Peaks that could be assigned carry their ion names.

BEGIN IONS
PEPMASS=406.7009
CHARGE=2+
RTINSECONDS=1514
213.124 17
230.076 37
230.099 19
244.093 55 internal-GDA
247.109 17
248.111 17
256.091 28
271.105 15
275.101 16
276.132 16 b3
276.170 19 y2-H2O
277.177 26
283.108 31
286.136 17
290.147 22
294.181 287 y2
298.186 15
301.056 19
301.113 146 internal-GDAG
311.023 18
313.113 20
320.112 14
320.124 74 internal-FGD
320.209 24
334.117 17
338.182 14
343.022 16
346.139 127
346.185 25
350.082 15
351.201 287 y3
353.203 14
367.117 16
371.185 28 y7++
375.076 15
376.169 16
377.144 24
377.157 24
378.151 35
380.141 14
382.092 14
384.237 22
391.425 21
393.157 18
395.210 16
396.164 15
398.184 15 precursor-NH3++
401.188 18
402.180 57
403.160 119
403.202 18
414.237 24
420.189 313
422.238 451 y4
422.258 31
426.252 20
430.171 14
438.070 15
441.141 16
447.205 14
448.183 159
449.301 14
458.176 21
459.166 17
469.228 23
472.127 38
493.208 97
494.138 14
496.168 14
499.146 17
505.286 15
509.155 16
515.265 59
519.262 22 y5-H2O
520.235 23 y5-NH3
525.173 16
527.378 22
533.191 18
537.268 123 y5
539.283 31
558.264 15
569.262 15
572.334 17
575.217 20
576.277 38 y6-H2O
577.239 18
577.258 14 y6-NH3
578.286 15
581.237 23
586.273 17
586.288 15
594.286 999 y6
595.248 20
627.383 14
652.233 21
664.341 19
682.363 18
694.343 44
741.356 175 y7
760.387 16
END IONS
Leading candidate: AFGDAGFK
Posterior probability: 0.99
Not ruled out: none in contention
Molecular formula: C38H53N9O11; Monoisotopic mass: 811.3865 Da; Intensity explained: 54%; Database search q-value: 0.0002; Protein: Methyltransferase (CCNA_01056, A0A0H3C6D5); Protein positions: 385-392; Neutral mass: 811.387 Da

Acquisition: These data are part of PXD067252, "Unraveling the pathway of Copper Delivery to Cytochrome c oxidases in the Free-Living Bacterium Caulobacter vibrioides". Taxon: Caulobacter vibrioides NA1000. Sample conditions: strain: NA1000; material: whole cells. Protease used: trypsin. Data were collected on timsTOF Pro.